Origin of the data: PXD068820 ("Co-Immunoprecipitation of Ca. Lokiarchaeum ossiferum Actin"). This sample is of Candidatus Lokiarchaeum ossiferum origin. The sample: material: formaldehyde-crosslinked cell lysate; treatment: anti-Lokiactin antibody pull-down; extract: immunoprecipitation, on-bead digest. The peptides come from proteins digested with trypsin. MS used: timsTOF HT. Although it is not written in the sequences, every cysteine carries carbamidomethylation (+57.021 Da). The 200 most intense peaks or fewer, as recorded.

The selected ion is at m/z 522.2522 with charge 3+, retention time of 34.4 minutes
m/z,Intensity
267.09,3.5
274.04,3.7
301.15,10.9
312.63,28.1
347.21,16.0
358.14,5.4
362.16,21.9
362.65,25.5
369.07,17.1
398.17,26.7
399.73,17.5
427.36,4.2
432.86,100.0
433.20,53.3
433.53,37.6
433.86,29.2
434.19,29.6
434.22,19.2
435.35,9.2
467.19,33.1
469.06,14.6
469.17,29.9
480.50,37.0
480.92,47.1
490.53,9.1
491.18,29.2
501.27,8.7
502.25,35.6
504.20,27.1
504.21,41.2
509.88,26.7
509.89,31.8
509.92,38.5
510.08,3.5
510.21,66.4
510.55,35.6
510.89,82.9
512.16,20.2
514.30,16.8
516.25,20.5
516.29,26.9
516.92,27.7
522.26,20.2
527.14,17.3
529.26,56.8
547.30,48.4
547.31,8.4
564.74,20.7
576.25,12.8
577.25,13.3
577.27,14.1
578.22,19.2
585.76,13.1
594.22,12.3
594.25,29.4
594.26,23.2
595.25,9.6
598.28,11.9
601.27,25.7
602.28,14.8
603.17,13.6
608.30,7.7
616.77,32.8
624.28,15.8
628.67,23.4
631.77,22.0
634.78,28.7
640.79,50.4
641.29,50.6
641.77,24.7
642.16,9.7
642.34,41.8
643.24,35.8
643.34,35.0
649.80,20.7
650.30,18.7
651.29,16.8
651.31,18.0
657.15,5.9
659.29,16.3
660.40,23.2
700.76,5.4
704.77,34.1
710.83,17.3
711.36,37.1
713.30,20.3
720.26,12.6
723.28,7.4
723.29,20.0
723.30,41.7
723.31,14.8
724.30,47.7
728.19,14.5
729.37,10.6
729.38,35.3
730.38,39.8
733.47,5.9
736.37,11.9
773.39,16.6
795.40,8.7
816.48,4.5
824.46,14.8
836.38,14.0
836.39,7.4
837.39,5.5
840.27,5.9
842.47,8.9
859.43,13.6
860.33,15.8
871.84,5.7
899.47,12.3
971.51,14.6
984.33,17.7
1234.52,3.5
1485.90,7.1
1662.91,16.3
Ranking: {"KDDGILSLEQM(+15.99)DGK": "very likely"}
PTMs: oxidation on M11 | Precursor mass error: -6.6 ppm | Matched intensity: 17% | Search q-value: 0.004
Interpreted peaks: y3-H2O at 301.15; b4-H2O at 398.17; a5 at 501.27; parent-H2O+++ at 516.25; parent+++ at 522.26; b5 at 529.26; y5-H2O at 576.25; y5 at 594.25; b6 at 642.34; b6 isotope at 643.34; b7-H2O at 711.36; y6 at 723.30; b7 at 729.38; b8-H2O at 824.46; y7 at 836.38; y7 isotope at 837.39; b8 at 842.47; b9 at 971.51